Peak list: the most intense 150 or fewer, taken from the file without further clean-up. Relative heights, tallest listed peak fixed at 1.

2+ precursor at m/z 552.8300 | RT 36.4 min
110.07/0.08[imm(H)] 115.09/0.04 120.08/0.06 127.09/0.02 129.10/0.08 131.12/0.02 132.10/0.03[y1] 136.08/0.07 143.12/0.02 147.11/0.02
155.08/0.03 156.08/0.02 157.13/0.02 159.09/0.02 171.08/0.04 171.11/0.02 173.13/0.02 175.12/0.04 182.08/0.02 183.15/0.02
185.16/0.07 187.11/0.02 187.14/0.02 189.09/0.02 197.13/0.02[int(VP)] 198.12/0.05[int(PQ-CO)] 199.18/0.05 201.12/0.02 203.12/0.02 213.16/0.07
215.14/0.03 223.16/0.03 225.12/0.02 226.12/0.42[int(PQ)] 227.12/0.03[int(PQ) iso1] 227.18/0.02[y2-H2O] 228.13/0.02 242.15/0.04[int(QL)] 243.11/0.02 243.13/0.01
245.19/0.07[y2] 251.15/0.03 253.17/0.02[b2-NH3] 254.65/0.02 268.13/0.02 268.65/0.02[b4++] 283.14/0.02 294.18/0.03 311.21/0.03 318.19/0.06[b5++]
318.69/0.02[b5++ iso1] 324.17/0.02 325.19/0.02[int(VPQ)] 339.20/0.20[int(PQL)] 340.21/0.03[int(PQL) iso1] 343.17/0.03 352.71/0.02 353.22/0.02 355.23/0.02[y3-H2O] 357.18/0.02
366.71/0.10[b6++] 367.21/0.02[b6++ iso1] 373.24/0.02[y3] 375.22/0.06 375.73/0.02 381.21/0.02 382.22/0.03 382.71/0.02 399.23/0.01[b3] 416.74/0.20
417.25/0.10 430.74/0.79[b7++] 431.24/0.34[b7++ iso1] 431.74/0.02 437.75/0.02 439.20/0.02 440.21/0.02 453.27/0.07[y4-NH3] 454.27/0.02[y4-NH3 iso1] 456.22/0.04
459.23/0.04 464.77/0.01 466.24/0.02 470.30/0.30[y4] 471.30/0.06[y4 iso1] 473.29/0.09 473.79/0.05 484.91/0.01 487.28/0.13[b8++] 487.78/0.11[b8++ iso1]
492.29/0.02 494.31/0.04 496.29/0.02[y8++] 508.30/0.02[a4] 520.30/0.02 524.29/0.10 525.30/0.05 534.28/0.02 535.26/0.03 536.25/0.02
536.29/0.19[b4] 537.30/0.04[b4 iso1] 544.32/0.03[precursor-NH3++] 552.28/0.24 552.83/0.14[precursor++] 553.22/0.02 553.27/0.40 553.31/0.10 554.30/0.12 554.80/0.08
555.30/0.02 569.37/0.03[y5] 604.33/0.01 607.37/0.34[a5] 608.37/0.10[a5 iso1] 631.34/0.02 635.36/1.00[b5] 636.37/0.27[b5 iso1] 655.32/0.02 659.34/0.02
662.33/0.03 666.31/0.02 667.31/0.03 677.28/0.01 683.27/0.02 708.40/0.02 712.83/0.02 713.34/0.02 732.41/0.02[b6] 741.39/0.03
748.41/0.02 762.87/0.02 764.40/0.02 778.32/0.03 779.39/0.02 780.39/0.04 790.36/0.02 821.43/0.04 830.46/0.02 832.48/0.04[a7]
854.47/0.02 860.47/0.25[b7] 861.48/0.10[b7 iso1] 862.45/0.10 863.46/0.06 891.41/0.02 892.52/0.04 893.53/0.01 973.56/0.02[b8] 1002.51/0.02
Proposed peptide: IREHVPQLL
How sure: secure, 99%
Mods: none
Molecular formula: C50H85N15O13
Explained intensity: 58%
Bond coverage: 7 of 8
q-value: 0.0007
From protein: Collagen alpha-3(VI) chain (COL6A3, P12111)
Location: 739-747
Species: Homo sapiens
Cleavage: one end was not made by the enzyme
Stretches of unproven order: R2-E3

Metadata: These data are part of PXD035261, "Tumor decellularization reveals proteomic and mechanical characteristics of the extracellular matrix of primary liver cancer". Sample organism: Homo sapiens. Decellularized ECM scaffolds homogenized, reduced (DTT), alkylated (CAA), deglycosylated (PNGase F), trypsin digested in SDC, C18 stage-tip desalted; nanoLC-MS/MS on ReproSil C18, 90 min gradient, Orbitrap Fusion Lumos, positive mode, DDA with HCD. Digest: trypsin. Acquired on Orbitrap Fusion Lumos with HCD.